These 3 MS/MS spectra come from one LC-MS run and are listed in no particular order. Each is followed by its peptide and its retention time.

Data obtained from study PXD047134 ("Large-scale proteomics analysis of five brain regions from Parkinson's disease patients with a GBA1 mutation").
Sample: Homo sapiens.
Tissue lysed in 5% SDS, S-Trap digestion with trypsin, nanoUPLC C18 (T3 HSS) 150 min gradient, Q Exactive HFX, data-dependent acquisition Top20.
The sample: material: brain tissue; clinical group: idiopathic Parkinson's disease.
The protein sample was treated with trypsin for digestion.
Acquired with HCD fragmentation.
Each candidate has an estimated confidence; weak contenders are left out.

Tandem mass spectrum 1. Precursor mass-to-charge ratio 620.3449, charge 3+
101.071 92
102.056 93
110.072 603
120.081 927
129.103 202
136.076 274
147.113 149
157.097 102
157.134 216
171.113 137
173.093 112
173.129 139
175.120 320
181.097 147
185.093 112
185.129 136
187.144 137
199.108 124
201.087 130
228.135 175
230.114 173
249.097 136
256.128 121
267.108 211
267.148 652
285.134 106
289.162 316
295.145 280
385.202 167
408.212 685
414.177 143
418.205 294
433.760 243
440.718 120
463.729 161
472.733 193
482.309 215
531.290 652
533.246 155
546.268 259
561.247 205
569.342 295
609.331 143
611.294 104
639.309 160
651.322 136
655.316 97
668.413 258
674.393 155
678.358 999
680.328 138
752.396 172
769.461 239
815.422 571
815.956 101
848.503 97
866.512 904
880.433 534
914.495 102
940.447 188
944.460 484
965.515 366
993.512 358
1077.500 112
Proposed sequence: TQGPRDPQLPTVSPLPR
Confidence: near certain
Close rivals: none in contention
Ions assigned: [(101.071, "imm(Q)"), (175.120, "y1"), (230.114, "b2"), (433.760, "y8^2"), (440.718, "b8^2"), (482.309, "y4"), (569.342, "y5"), (655.316, "b6"), (668.413, "y6"), (769.461, "y7"), (848.503, "y8-H2O"), (866.512, "y8"), (880.433, "b8"), (965.515, "a9"), (993.512, "b9")]
RT: 100.8 min

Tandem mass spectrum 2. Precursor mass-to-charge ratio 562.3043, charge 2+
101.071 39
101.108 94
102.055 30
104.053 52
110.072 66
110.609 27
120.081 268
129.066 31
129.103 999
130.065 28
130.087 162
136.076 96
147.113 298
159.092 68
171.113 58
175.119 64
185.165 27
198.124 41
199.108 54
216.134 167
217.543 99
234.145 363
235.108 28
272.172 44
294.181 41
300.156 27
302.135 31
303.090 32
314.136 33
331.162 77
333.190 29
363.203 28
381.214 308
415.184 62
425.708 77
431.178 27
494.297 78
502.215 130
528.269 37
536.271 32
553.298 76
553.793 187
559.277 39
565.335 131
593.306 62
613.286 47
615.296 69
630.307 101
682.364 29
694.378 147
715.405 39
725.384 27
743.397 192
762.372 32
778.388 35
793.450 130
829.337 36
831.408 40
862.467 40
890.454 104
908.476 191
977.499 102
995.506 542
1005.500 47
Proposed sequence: KSDVEAIFSK
Confidence: near certain
Close rivals: none in contention
Ions assigned: [(101.108, "a1"), (102.055, "imm(E)"), (120.081, "imm(F)"), (129.103, "y1-H2O"), (130.087, "y1-NH3"), (147.113, "y1"), (198.124, "b2-H2O"), (199.108, "b2-NH3"), (216.134, "b2"), (234.145, "y2"), (235.108, "FS internal"), (300.156, "VEA internal"), (302.135, "SDV internal"), (314.136, "b3-NH3"), (331.162, "b3"), (363.203, "y3-H2O"), (381.214, "y3"), (415.184, "DVEA internal"), (431.178, "SDVE internal"), (494.297, "y4"), (553.298, "precursor-H2O^2"), (553.793, "precursor-NH3^2"), (559.277, "b5"), (565.335, "y5"), (613.286, "b6-NH3"), (630.307, "b6"), (694.378, "y6"), (725.384, "b7-H2O"), (743.397, "b7"), (793.450, "y7"), (862.467, "a8"), (890.454, "b8"), (908.476, "y8"), (977.499, "b9"), (995.506, "y9")]
RT: 71.5 min

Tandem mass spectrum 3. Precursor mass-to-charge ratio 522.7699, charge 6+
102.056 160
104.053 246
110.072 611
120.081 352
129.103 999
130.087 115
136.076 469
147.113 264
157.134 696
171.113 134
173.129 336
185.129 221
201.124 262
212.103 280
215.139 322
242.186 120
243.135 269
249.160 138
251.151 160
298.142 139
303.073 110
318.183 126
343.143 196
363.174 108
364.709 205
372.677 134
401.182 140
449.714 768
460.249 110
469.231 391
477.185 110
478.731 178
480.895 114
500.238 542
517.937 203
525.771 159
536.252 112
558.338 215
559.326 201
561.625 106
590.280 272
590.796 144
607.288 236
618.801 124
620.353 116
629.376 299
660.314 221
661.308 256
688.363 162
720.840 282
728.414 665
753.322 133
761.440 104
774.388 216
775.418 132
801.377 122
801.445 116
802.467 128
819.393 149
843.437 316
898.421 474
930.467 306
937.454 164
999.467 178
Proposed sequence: ALSDHHIYLEGTLLKPNMVTPGHAC(+57.02)TQK
Confidence: near certain
Close rivals: none in contention
Ions assigned: [(102.056, "imm(E)"), (104.053, "imm(M)"), (110.072, "imm(H)"), (129.103, "y1-H2O"), (130.087, "y1-NH3"), (136.076, "imm(Y)"), (147.113, "y1"), (157.134, "a2"), (173.129, "LS-CO internal"), (185.129, "b2"), (201.124, "LS internal"), (212.103, "PN internal"), (215.139, "TL internal"), (242.186, "LK internal"), (243.135, "LE internal"), (251.151, "HI internal"), (343.143, "PNM internal"), (372.677, "y6^2"), (401.182, "y7^2"), (449.714, "y8^2"), (469.231, "b8^2"), (477.185, "SDHH internal"), (480.895, "y13^3"), (500.238, "y9^2"), (525.771, "b9^2"), (536.252, "y4"), (607.288, "y5"), (618.801, "b11^2"), (661.308, "b6"), (720.840, "y13^2"), (774.388, "b7"), (801.377, "y7"), (898.421, "y8"), (937.454, "b8"), (999.467, "y9")]
RT: 110.6 min